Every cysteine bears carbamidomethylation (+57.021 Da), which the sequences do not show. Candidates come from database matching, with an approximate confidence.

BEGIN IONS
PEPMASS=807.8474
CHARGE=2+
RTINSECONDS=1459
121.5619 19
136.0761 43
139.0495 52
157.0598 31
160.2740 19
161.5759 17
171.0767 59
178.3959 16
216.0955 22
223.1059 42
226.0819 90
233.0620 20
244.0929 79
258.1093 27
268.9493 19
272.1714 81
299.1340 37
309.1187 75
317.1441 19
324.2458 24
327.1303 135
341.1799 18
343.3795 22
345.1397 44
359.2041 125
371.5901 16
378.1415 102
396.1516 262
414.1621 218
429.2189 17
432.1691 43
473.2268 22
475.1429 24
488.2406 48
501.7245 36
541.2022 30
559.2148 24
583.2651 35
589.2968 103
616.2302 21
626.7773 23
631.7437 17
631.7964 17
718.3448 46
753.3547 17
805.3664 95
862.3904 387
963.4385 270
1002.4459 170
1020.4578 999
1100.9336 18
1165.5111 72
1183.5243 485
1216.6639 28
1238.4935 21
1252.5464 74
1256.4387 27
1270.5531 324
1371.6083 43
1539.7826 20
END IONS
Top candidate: [+42.0106]-GGSTSYGTGSETESPR, probability 99%
Mass error: -0.2 ppm | Share of listed intensity explained: 80% | Bonds covered: 13 of 15 | Source protein: Fibrinogen alpha chain (FGA, P02671) | Order taken from the database: G1-G2, P15-R16
Fragment matches: {"272.1714": "y2", "359.2041": "y3", "488.2406": "y4", "589.2968": "y5", "718.3448": "y6", "805.3664": "y7", "862.3904": "y8", "963.4385": "y9", "1020.4578": "y10", "1183.5243": "y11", "1270.5531": "y12", "1371.6083": "y13", "157.0598": "b2", "244.0929": "b3", "345.1397": "b4", "432.1691": "b5", "1002.4459": "y10-H2O", "501.7245": "y10-H2O 2+", "1165.5111": "y11-H2O", "583.2651": "y11-H2O 2+", "1252.5464": "y12-H2O", "626.7773": "y12-H2O 2+", "139.0495": "b2-H2O", "226.0819": "b3-H2O", "327.1303": "b4-H2O", "414.1621": "b5-H2O", "1238.4935": "b13-H2O", "216.0955": "a3", "317.1441": "a4", "136.0761": "immonium Y"}

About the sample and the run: Sample organism: Homo sapiens. Digestion enzyme: trypsin. Fragmented by HCD.